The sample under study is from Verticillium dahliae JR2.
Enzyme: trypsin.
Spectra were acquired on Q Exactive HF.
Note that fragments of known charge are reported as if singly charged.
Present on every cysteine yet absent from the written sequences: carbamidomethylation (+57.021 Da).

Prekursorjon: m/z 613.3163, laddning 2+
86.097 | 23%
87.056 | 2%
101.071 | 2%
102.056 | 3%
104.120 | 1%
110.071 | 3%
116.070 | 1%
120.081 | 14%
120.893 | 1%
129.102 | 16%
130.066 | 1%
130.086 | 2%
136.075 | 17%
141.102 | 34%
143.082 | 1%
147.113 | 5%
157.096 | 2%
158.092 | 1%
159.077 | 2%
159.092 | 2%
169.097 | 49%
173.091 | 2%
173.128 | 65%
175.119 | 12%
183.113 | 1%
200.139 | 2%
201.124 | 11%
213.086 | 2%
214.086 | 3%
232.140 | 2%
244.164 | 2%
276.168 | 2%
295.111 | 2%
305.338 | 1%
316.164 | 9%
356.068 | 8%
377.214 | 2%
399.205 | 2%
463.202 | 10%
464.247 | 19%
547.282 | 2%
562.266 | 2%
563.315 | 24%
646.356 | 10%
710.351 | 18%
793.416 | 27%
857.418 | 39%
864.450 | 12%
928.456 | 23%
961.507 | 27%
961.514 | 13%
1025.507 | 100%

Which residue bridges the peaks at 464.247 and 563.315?
The difference is 99.068, which corresponds to valine (V), residue mass 99.068.

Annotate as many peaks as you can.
{"175.119": "y1 +R", "276.168": "y2 +T", "377.214": "y3 +T", "464.247": "y4 +S", "563.315": "y5 +V", "710.351": "y6 +M[Oxidation]", "857.418": "y7 +F", "928.456": "y8 +A", "1025.507": "y9 +P", "201.124": "b2 +SL", "158.092": "y1-NH3", "646.356": "y6-CH4SO", "793.416": "y7-CH4SO", "961.514": "y9-CH4SO", "183.113": "b2-H2O", "173.128": "a2", "141.102": "int. PA-CO", "169.097": "int. PA", "295.111": "int. FM[Oxidation]", "316.164": "int. PAF", "463.202": "int. PAFM[Oxidation]", "562.266": "int. PAFM[Oxidation]V", "86.097": "imm(L/I)", "120.081": "imm(F)"}

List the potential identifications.
SLPAFM[Oxidation]VSTTR 99%

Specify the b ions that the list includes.
b2.

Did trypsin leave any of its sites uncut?
The peptide contains none.

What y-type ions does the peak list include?
y1, y2, y3, y4, y5, y6, y7, y8 and y9.